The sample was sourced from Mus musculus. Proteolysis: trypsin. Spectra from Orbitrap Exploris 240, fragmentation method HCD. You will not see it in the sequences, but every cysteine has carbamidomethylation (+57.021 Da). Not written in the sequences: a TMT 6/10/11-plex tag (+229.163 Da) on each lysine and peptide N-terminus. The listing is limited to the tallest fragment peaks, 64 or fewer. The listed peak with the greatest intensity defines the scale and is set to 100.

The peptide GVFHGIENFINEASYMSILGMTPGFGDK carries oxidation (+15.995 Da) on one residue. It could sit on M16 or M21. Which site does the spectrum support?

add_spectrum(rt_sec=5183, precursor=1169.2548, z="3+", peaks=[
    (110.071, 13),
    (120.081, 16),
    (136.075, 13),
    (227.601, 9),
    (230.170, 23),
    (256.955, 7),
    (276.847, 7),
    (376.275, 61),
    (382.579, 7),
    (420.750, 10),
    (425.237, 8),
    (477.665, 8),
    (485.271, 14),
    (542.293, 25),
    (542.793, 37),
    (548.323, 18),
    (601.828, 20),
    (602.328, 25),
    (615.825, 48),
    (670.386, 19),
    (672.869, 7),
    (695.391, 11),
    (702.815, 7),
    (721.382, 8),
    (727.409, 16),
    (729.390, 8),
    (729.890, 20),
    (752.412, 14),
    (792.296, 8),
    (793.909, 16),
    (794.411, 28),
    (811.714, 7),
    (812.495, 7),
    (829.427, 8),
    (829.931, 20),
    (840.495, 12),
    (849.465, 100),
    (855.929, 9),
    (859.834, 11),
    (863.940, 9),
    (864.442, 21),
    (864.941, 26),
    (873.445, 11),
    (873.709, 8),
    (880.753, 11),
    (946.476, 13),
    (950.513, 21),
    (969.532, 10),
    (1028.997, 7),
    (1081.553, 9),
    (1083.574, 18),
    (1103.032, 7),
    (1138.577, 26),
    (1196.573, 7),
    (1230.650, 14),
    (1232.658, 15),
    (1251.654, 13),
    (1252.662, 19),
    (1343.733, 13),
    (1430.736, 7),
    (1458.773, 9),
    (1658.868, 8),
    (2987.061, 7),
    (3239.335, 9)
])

The modification is placed on M16, which gives GVFHGIENFINEASYM[Oxidation]SILGMTPGFGDK. Placement on M16 fits y8 at 1081.553 and y10 at 1251.654; placement on M21 does not.

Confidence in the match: 0.99
Assignments: 376.28 y1; 548.32 y3; 695.39 y4; 752.41 y5; 849.47 y6; 425.24 y6^2; 950.51 y7; 1081.55 y8; 1138.58 y9; 1251.65 y10; 670.39 b4; 727.41 b5; 840.50 b6; 420.75 b6^2; 969.53 b7; 485.27 b7^2; 1083.57 b8; 542.29 b8^2; 1230.65 b9; 615.83 b9^2; 1343.73 b10; 729.39 b11^2; 793.91 b12^2; 829.43 b13^2; 863.94 b14-18^2; 812.50 a6; 110.07 imm. H; 120.08 imm. F; 136.08 imm. Y; 230.17 tag ion; 794.41 b12^2 13C; 1252.66 y10 13C